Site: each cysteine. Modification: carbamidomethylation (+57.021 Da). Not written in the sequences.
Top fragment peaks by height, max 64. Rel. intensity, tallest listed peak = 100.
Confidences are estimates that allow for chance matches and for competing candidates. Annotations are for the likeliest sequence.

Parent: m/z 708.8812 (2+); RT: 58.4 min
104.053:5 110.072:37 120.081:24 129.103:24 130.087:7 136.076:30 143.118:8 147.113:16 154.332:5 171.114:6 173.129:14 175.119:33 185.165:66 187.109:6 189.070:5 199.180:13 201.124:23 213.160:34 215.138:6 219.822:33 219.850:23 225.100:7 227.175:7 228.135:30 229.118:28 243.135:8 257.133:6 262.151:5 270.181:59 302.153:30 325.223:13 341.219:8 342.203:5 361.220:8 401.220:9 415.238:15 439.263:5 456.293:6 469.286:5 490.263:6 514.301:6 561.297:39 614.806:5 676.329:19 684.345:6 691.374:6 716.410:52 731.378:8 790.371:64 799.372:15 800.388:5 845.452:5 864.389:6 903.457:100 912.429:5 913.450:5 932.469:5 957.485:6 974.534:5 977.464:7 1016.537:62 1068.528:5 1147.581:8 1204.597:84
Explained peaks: 903.457 -> y8, 1204.597 -> y11, 185.165 -> a2, 790.371 -> y7, 1016.537 -> y9, 270.181 -> b3, 561.297 -> y5, 213.160 -> b2, 175.119 -> y1, 302.153 -> internal LGM, 228.135 -> internal LN, 229.118 -> internal EV, 201.124 -> internal EV-CO, 676.329 -> y6, 415.238 -> internal LGML, 199.180 -> internal LL-CO, 401.220 -> b4, 143.118 -> internal LG-CO, 341.219 -> internal LLN, 361.220 -> y3, 1147.581 -> y10, 227.175 -> internal LL, 490.263 -> y4, 171.114 -> internal LG, 187.109 -> internal VS, 514.301 -> b5, 189.070 -> internal GM, 262.151 -> y2, 104.053 -> imm(M)
Potential peptides:
- VLGMLLNDAEVSR (confidence 0.99)
Modifications: none; Elemental formula: C60H105N17O20S; Theoretical neutral mass: 1415.7442 Da; Error: +2.5 ppm; Matched intensity: 65%; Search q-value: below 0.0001; Source protein: Alanine--tRNA ligase, mitochondrial (AlaRS-m, Q9VRJ1); Location: 544-556; Protein's organism: Drosophila melanogaster; Residues whose order the peaks leave open: V1-L2

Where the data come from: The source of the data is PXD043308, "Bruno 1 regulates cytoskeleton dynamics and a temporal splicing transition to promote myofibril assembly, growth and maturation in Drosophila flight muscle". Organism: Drosophila melanogaster. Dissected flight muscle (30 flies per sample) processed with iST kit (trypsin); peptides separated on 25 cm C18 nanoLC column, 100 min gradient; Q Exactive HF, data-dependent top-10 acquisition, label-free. The sample: material: flight muscle. The protein sample was treated with trypsin for digestion. MS2 spectra: HCD, acquired on Q Exactive HF.